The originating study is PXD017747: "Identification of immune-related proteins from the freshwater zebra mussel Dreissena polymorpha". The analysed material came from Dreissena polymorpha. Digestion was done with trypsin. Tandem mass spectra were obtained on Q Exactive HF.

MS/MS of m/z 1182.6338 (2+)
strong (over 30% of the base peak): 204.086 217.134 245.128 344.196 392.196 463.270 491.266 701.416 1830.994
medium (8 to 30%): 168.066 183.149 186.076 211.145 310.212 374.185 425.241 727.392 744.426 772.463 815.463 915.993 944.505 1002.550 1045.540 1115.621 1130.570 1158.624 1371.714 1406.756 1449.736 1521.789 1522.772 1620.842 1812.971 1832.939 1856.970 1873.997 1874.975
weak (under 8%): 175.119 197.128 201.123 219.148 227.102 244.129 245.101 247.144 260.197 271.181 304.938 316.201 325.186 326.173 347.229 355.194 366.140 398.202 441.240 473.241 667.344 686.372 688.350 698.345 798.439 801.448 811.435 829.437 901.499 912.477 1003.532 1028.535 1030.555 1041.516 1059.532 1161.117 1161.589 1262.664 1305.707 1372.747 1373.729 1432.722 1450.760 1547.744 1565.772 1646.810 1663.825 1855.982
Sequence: no confident match